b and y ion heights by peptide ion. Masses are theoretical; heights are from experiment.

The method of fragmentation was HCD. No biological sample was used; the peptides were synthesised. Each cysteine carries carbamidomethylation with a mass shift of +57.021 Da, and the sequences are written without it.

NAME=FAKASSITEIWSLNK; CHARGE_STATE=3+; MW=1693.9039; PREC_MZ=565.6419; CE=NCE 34
Ion m/z    Relative % Annotation
131.08     1          y2++
147.11     17         y1
219.11     7          b2
261.16     46         y2
324.18     4          y5++
347.21     5          b3
353.20     1          b7++
374.24     23         y3
380.72     7          y6++
403.72     8          b8++
418.24     9          b4
445.24     6          y7++
461.27     70         y4
468.25     3          b9++
505.28     6          b5
524.79     1          b10++
552.31     1          y9++
592.31     29         b6
639.34     1          y11++
647.35     100        y5
705.39     25         b7
760.44     46         y6
806.44     8          b8
889.48     22         y7
935.48     22         b9
990.53     14         y8
1048.57    5          b10

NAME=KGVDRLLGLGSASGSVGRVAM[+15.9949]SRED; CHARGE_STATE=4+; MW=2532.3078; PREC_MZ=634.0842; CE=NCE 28
Ion m/z    Relative % Annotation
134.04     7          y1
391.75     5          b7++
420.26     4          b8++
476.80     21         b9++
505.31     6          b10++
548.83     8          b11++
568.28     4          y10++
584.35     13         b12++
622.31     3          y19+++
627.86     9          b13++
640.31     18         y12++
683.82     33         y13++
712.04     6          y21+++
719.34     20         y14++
750.38     6          y22+++
762.86     11         y15++
783.40     11         y23+++
791.37     41         y16++
802.41     100        y24+++
847.91     4          y17++
876.42     9          y18++

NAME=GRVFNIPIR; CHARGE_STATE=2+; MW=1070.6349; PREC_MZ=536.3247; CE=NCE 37
Ion m/z    Relative % Annotation
175.12     100        y1
214.13     22         b2
287.66     4          b5++
288.20     3          y2
313.20     3          b3
344.20     5          b6++
380.23     1          y6++
385.26     48         y3
392.73     5          b7++
429.76     1          y7++
460.27     3          b4
498.34     15         y4
507.81     5          y8++
574.31     39         b5
612.38     27         y5
687.39     40         b6
759.45     39         y6
784.45     3          b7
858.52     31         y7
897.53     10         b8

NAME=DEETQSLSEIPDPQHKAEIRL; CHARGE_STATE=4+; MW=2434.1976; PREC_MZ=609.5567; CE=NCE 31
Ion m/z    Relative % Annotation
132.10     4          y1
245.08     11         b2
288.20     1          y2
364.55     1          y9+++
374.12     4          b3
401.29     4          y3
433.76     3          y7++
435.24     13         y11+++
472.94     1          y12+++
475.17     3          b4
530.33     1          y4
546.32     57         y9++
601.37     4          y5
603.23     2          b5
603.83     5          y10++
652.36     100        y11++
690.26     6          b6
708.90     10         y12++
729.46     3          y6
773.42     5          y13++
803.34     3          b7
816.94     18         y14++
866.52     4          y7
873.48     2          y15++
917.00     3          y16++
1019.42    2          b9
1091.63    2          y9
1303.71    1          y11

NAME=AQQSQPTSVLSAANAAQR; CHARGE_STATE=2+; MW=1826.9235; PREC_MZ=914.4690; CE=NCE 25
Ion m/z    Relative % Annotation
175.12     3          y1
200.10     10         b2
303.18     3          y2
328.16     15         b3
374.21     4          y3
415.19     8          b4
445.25     3          y4
543.25     19         b5
559.29     7          y5
630.33     9          y6
640.30     1          b6
643.35     4          y13++
701.37     7          y7
707.38     2          y14++
741.35     1          b7
750.89     1          y15++
788.40     18         y8
814.92     8          y16++
828.38     1          b8
878.95     1          y17++
901.48     22         y9
927.45     4          b9
1000.55    7          y10
1040.54    3          b10
1087.59    7          y11
1127.57    1          b11
1188.63    3          y12
1198.61    1          b12
1269.64    1          b13
1285.69    100        y13
1383.69    1          b14
1413.74    7          y14
1454.72    1          b15
1500.78    10         y15
1628.84    2          y16
1653.82    1          b17

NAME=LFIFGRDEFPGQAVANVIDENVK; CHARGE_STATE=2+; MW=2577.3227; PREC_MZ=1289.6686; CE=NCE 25
Ion m/z    Relative % Annotation
360.22     24         y3
489.27     100        y4
604.29     27         y5
717.38     27         y6
734.43     12         b6
849.46     19         b7
930.49     13         y8
931.48     11         b17++
978.50     33         b8
1001.53    35         y9
1103.05    14         y20++
1125.57    72         b9
1167.08    10         b21++
1171.63    16         y11
1216.62    41         b22++
1407.71    24         b12
1453.76    52         y14
1478.74    15         b13
1577.81    24         b14
1600.83    16         y15
1648.85    16         b15
1729.88    18         y16

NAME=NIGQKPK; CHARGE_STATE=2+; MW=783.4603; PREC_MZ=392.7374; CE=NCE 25
Ion m/z    Relative % Annotation
147.11     1          y1
228.13     17         b2
244.17     6          y2
279.17     1          y5++
285.16     1          b3
335.72     11         y6++
372.26     3          y3
413.21     1          b4
500.32     3          y4
541.31     1          b5
557.34     100        y5
638.36     1          b6
670.42     4          y6

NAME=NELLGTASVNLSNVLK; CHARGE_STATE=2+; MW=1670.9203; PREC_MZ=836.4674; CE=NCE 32
Ion m/z    Relative % Annotation
147.11     5          y1
244.09     94         b2
260.20     7          y2
357.18     100        b3
359.27     3          y3
470.26     6          b4
473.31     8          y4
527.28     2          b5
560.34     16         y5
573.33     1          y11++
628.33     2          b6
658.38     1          y13++
673.42     7          y6
699.37     1          b7
787.47     18         y7
886.54     9          y8
973.57     23         y9
1044.60    21         y10
1145.65    13         y11
1202.67    60         y12
1315.76    26         y13
1428.84    5          y14

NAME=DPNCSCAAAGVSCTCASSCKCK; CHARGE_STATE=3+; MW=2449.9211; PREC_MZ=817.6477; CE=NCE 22
Ion m/z    Relative % Annotation
213.09     11         b2
307.14     4          y2
327.13     9          b3
487.16     27         b4
551.23     4          y9++
574.19     11         b5
674.76     20         y11++
682.30     5          y5
724.29     5          y12++
734.22     6          b6
752.80     33         y13++
769.33     6          y6
788.32     39         y14++
805.26     9          b7
823.84     34         y15++
840.37     5          y7
859.36     37         y16++
876.30     11         b8
939.38     50         y17++
947.33     11         b9
982.89     100        y18++
1000.40    6          y8
1004.36    7          b10
1062.91    62         y19++
1101.45    4          y9
1103.42    4          b11
1119.93    33         y20++
1152.92    4          b21++
1348.51    9          y11

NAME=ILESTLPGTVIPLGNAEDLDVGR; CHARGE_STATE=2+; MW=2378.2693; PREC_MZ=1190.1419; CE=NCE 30
Ion m/z    Relative % Annotation
175.12     3          y1
227.18     21         b2
232.14     7          y2
331.21     27         y3
356.22     16         b3
443.25     3          b4
446.24     5          y4
544.30     24         b5
559.32     22         y5
628.32     3          y12++
657.38     11         b6
674.35     7          y6
684.86     2          y13++
803.39     3          y7
861.95     13         y17++
874.43     5          y8
912.50     1          b9
918.50     3          y18++
988.47     4          y9
1011.57    2          b10
1045.49    12         y10
1158.57    3          y11
1255.63    100        y12
1368.71    23         y13
1467.78    7          y14
1568.83    4          y15
1625.85    4          y16
1705.94    4          b17
1722.90    54         y17
1835.99    1          y18

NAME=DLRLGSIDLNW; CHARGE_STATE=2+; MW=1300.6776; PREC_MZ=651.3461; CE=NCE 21
Ion m/z    Relative % Annotation
205.10     100        y1
229.12     12         b2
319.14     65         y2
385.22     17         b3
492.28     8          b9++
498.30     10         b4
547.25     25         y4
549.30     25         b10++
555.32     6          b5
642.36     30         b6
660.34     18         y5
755.44     42         b7
804.39     5          y7
870.47     10         b8
917.47     12         y8
983.55     77         b9
1073.57    7          y9
1097.59    81         b10

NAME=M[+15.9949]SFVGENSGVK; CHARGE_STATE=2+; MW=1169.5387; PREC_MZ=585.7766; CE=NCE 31
Ion m/z    Relative % Annotation
147.11     5          y1
235.07     52         b2
246.18     2          y2
303.20     4          y3
317.16     1          y6++
382.14     39         b3
390.23     7          y4
395.21     2          y8++
468.74     1          y9++
481.21     4          b4
504.28     10         y5
538.23     1          b5
633.32     7          y6
667.28     1          b6
690.34     100        y7
789.41     58         y8
925.37     1          b9
936.48     33         y9
1023.51    13         y10

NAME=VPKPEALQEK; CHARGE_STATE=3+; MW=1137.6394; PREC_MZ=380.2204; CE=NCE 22
Ion m/z    Relative % Annotation
147.11     1          y1
197.13     1          b2
259.15     1          y4++
276.16     1          y2
311.68     1          b6++
368.22     1          b7++
404.21     2          y3
407.72     6          y7++
471.77     9          y8++
496.77     1          b9++
517.30     2          y4
520.29     100        y9++
551.32     1          b5
588.34     2          y5
622.36     1          b6
717.38     1          y6
735.44     1          b7
814.43     53         y7
942.53     1          y8

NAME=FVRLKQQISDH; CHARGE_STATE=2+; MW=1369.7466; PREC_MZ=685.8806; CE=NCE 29
Ion m/z    Relative % Annotation
156.08     100        y1
247.14     2          b2
271.10     27         y2
358.14     41         y3
386.75     1          b6++
403.25     9          b3
450.77     3          b7++
471.22     11         y4
507.32     8          b8++
516.33     3          b4
550.83     2          b9++
562.81     3          y9++
599.28     4          y5
608.35     38         b10++
612.35     2          y10++
644.42     14         b5
727.34     5          y6
772.48     10         b6
855.43     2          y7
900.54     13         b7
968.52     4          y8
1013.63    23         b8
1100.66    12         b9
1124.62    1          y9
1215.68    61         b10